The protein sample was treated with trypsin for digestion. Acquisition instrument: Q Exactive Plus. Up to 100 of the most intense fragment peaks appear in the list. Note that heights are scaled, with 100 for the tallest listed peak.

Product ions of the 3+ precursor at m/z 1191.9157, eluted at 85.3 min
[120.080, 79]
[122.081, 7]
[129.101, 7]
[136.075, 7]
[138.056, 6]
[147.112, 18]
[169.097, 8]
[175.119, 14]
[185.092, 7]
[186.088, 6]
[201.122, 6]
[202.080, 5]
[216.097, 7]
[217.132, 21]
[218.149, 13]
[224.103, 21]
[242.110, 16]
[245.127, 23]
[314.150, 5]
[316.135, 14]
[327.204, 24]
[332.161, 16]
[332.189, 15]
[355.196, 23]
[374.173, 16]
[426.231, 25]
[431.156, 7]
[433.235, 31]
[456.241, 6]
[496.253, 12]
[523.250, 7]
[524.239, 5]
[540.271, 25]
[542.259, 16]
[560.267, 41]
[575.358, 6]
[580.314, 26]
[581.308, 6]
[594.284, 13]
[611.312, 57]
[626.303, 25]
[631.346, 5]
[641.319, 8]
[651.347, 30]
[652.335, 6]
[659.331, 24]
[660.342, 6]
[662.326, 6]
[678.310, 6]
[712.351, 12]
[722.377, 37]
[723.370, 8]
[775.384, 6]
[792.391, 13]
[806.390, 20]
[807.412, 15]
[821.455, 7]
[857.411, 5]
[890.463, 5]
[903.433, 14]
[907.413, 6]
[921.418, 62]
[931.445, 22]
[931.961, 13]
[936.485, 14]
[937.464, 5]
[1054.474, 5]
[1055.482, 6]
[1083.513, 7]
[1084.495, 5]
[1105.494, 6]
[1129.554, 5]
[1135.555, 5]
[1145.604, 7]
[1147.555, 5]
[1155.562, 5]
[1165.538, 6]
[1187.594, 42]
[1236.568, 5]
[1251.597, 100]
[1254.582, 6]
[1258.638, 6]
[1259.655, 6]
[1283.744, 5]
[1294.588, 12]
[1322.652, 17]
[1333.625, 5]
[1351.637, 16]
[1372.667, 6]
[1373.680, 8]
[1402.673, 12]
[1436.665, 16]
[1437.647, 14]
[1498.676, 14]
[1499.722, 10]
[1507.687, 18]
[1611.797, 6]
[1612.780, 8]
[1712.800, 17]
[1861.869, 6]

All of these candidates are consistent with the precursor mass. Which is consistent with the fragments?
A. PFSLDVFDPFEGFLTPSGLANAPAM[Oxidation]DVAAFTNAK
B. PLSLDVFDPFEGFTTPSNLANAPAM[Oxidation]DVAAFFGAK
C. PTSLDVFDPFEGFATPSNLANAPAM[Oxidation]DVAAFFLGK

Option A.

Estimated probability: 0.98
Peak annotations: {"F immonium": 120.080, "y1-H2O": 129.101, "y1": 147.112, "int(AP)": 169.097, "int(PS)": 185.092, "int(AN)": 186.088, "y2-NH3": 201.122, "int(TN)": 216.097, "a2": 217.132, "y2": 218.149, "int(PSG-H2O)": 224.103, "int(PSG)": 242.110, "b2": 245.127, "b3-H2O": 314.150, "b3": 332.161, "y3": 332.189, "int(PSGL)": 355.196, "int(PSGLA)": 426.231, "int(PAM[Oxidation]D)": 431.156, "y4": 433.235, "int(PSGLAN)": 540.271, "y10(2+)": 542.259, "b5": 560.267, "y5": 580.314, "y12(2+)": 626.303, "b6-H2O": 641.319, "y6": 651.347, "b6": 659.331, "y7": 722.377, "b7": 806.390, "y8": 821.455, "b8-H2O": 903.433, "b8": 921.418, "y19(2+)": 931.445, "y9": 936.485, "y10": 1083.513, "b10-H2O": 1147.555, "b10": 1165.538, "y12-CH4SO": 1187.594, "y12": 1251.597, "y13-CH4SO": 1258.638, "b11": 1294.588, "y13": 1322.652, "b12-H2O": 1333.625, "b12": 1351.637, "y14": 1436.665, "b13": 1498.676, "y15": 1507.687, "b14": 1611.797, "y31-H2O(2+)": 1612.780, "b15": 1712.800, "y19": 1861.869}